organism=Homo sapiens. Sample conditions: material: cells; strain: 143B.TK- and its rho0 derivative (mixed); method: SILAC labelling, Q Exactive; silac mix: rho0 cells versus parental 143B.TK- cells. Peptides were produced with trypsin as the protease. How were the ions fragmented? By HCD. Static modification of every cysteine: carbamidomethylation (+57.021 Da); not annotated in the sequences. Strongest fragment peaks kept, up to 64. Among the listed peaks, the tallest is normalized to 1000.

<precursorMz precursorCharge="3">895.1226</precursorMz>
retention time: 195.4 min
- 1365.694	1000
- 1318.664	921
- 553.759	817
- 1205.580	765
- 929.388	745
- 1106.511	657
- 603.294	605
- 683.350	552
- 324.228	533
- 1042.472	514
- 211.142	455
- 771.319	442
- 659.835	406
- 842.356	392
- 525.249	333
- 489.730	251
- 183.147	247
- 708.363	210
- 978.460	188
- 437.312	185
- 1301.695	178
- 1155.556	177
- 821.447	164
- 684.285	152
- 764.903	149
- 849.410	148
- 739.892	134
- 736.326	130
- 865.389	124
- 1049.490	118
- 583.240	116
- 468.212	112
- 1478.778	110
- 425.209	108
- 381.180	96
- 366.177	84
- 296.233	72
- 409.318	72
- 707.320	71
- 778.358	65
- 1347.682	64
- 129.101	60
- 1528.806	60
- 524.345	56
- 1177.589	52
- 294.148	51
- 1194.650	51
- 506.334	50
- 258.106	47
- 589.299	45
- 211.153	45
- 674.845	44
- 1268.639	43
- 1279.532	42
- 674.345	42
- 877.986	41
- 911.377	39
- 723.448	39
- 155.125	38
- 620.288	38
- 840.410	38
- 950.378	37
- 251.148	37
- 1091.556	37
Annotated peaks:
- y2, 294.148
- y3, 381.180
- y4, 468.212
- y5, 583.240
- y6, 684.285
- y7, 771.319
- y8, 842.356
- y9, 929.388
- y10, 1042.472
- y11, 1155.556
- y12, 1268.639
- y13, 1365.694
- y13++, 683.350
- y14, 1478.778
- y14++, 739.892
- b2, 251.148
- b3, 366.177
- b7, 736.326
- b8, 849.410
- b8++, 425.209
- b9, 978.460
- b9++, 489.730
- b10, 1049.490
- b10++, 525.249
- b11, 1106.511
- b11++, 553.759
- b12, 1205.580
- b12++, 603.294
- b13, 1318.664
- b13++, 659.835
- b14++, 708.363
- b15, 1528.806
- b15++, 764.903
- b16++, 821.447
- b17++, 877.986
- y1-H2O, 129.101
- y6-CH4SO, 620.288
- y7-CH4SO, 707.320
- y8-CH4SO, 778.358
- y9-CH4SO, 865.389
- y9-H2O, 911.377
- y11-CH4SO, 1091.556
- y13-CH4SO, 1301.695
- y13-H2O, 1347.682
- y13-H2O++, 674.345
- a12, 1177.589
- internal EAG, 258.106
- internal LPL, 324.228
- internal LPLL, 437.312
- internal PLLLS, 524.345
- y13-H2O++ isotope, 674.845
ID: HIDPGSEIEAGVLPLLLSASTDSSM(+15.99)K, very strong
Chemical formula: C115H191N29O42S | Calculated mass: 2682.3422 Da | Precursor mass error: +1.4 ppm | Precursor neutral mass: 2682.346 Da